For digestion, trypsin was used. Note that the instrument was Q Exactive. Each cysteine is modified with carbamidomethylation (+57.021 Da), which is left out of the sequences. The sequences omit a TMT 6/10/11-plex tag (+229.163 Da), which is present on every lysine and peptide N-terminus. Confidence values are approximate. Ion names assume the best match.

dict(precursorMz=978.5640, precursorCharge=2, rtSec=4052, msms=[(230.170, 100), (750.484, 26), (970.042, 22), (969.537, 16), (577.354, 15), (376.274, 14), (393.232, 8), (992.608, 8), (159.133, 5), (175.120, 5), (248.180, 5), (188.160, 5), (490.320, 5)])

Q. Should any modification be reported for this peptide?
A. No, none to report.

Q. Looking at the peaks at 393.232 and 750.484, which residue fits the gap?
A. The separation is 357.252, consistent with lysine (K) with a TMT 6/10/11-plex tag at residue mass 357.258.

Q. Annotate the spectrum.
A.
376.274: y1+ +K
490.320: y2+ +N
577.354: y3+ +S
393.232: b1+ +Y
750.484: b2+ +K
992.608: b4+ +IE
970.042: precursor-NH3++
230.170: tag ion

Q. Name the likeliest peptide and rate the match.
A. YKIENCLSNK (prob. 99%)

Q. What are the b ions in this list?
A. b1, b2 and b4.

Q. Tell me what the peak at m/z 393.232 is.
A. The identity of the m/z 393.232 peak is b1+: the first residue (Y), charge 1+.

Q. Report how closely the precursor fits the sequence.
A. Expected m/z 978.5632; deviation +0.8 ppm.